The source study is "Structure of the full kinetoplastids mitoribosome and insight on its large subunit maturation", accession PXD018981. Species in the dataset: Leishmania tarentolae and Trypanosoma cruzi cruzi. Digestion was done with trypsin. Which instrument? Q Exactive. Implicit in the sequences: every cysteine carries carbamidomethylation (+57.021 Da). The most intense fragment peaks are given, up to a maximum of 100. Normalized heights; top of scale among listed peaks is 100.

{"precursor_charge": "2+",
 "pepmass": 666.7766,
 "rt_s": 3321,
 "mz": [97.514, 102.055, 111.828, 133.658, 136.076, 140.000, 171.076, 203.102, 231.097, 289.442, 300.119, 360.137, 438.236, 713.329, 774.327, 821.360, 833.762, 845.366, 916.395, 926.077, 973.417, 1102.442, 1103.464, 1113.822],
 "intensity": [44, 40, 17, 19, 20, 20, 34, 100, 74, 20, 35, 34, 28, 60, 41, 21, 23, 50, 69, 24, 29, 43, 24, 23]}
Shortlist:
1. TEEMESGMYQK, probability 90%
Modified residues: none
Monoisotopic mass: 1331.5374 Da
Error: +1.0 ppm
Matched intensity: 48%
Bonds covered: 4 of 10
Neutral mass: 1331.539 Da
What each peak is: 102.06: immonium E, 136.08: immonium Y, 203.10: a2, 231.10: b2, 360.14: b3, 438.24: y3, 713.33: y6, 973.42: y8, 1102.44: y9